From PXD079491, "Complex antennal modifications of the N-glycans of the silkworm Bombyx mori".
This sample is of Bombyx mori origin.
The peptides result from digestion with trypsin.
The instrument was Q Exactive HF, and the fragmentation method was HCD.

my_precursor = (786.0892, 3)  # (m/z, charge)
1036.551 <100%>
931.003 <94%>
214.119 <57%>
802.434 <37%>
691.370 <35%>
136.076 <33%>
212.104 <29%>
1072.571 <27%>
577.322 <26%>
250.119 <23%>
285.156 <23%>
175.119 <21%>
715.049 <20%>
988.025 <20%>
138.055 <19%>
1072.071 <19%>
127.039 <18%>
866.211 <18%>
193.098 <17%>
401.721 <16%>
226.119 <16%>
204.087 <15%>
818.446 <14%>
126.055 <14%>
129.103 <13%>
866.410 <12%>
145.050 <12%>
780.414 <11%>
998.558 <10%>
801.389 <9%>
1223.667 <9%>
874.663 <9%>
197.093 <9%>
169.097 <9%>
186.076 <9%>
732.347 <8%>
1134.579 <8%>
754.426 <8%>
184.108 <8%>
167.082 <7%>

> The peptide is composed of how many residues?
22 amino acid residues.

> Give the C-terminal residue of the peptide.
That is arginine (R).

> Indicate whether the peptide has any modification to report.
No, none to report.

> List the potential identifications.
* VNAPNPQQQRPGAPVPQPPAHR, high, 99%

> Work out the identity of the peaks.
1036.551: y(19)^2
931.003: y(17)^2
214.119: b(2)
802.434: y(7)
691.370: y(19)^3
212.104: internal PN
1072.571: y(20)^2+i
577.322: y(5)
285.156: b(3)
175.119: y(1)
715.049: y(20)^3
988.025: y(18)^2
1072.071: y(20)^2
401.721: y(7)^2
226.119: internal PQ
818.446: y(15)^2
780.414: p-NH3^3
998.558: y(9)
1223.667: y(12)
197.093: b(2)-NH3
169.097: internal AP
184.108: internal PN-CO